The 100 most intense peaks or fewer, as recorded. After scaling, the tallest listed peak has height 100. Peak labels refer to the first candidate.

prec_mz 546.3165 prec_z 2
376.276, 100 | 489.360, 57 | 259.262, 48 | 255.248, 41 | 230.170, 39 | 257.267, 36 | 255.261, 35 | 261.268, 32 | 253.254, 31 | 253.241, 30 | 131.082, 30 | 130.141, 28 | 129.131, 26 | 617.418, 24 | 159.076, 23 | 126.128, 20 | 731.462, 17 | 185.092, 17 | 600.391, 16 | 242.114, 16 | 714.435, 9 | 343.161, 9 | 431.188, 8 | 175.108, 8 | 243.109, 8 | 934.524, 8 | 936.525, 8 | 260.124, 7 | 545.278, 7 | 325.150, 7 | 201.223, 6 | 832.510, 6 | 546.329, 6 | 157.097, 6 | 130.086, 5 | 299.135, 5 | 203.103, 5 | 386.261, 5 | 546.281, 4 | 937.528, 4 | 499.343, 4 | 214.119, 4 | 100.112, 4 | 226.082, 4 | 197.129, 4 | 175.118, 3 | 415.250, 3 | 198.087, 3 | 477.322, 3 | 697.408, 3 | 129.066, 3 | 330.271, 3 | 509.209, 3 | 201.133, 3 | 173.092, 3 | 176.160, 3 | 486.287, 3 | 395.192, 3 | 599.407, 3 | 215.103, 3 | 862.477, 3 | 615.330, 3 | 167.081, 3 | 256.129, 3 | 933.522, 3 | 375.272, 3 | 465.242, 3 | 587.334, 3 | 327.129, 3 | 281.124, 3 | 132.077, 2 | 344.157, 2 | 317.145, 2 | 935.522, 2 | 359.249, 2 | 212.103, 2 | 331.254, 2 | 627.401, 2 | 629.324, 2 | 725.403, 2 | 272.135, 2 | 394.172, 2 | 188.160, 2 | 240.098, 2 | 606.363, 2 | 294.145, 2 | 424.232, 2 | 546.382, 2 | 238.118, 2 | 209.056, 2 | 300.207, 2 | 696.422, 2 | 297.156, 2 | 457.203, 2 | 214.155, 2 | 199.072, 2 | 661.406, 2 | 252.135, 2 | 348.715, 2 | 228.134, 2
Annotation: y1+ at 376.276, y2+ at 489.360, y3+ at 617.418, y4+ at 731.462, y5+ at 832.510, b2+ at 159.076, b3+ at 260.124, y1-NH3+ at 359.249, y3-H2O+ at 599.407, y3-NH3+ at 600.391, y4-NH3+ at 714.435, b3-H2O+ at 242.114, b4-H2O+ at 343.161, b5-H2O+ at 457.203, internal TTN-H2O at 299.135, internal TTN at 317.145, internal TNQ at 344.157, tag ion at 230.170, reporter at 126.128, reporter at 129.131, reporter at 130.141
Possible identities:
#1 SATTNQIK[TMT6plex]: very strong
PTMs: a TMT 6/10/11-plex tag on K8
Formula: C43[13C]4H83N12[15N]O16
Theoretical neutral mass: 1090.6185 Da
Share of listed intensity explained: 43%
Bond coverage: 6 of 7
Organism: Mytilus galloprovincialis
Order not shown by the fragments: S1-A2

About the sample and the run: Origin (species): Mytilus galloprovincialis. Digest: trypsin. The mass spectrometer was LTQ Orbitrap Elite.